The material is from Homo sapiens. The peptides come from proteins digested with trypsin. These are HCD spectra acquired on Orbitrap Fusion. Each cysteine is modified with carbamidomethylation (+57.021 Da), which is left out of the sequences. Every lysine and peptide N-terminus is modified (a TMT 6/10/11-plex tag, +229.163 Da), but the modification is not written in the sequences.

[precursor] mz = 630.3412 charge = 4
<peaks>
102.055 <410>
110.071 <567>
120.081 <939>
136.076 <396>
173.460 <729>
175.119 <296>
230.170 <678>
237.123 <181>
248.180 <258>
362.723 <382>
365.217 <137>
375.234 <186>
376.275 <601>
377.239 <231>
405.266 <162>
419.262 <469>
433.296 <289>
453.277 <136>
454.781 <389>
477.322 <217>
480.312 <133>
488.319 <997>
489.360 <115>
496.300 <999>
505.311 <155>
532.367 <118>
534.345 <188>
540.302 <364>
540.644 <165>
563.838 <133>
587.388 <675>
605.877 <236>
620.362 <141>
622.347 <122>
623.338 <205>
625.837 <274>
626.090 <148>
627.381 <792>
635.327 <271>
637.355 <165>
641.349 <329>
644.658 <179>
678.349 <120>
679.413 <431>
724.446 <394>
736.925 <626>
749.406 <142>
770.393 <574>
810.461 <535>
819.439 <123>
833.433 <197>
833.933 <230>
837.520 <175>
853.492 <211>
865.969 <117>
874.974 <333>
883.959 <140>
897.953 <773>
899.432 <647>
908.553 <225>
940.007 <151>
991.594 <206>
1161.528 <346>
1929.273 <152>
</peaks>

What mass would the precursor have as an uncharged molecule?
2517.336 Da [(m/z − 1.00728) × 4].

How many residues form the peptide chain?
Residue count: 16.

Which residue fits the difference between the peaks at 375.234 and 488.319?
The observed gap, 113.085, agrees with the residue mass of leucine or isoleucine (L/I), 113.084.

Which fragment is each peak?
175.12 is y1 +R, 375.23 is y3 +SI, 488.32 is y4 +I, 587.39 is y5 +V, 724.45 is y6 +H, 362.72 is y6++, 853.49 is y7 +E, 605.88 is y8++ +K, 679.41 is y9++ +F, 453.28 is y9+++, 736.93 is y10++ +D, 810.46 is y11++ +F, 540.64 is y11+++, 874.97 is y12++ +E, 377.24 is b1 +F, 540.30 is b2 +Y, 641.35 is b3 +T, 770.39 is b4 +E, 899.43 is b5 +E, 1161.53 is b7 +FD, 833.43 is b9++ +FK, 897.95 is b10++ +E, 644.66 is b11+++ +H, 865.97 is y12-H2O++, 623.34 is b3-H2O, 625.84 is parent-H2O++++, 626.09 is parent-NH3++++, 620.36 is internal-DFK, 749.41 is internal-DFKE, 102.06 is immonium E, 110.07 is immonium H, 120.08 is immonium F, 136.08 is immonium Y, 230.17 is intact tag, 833.93 is b9++ M+1

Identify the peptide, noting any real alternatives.
FYTEEFDFKEHVISIR
Confidence: secure
Other candidates: none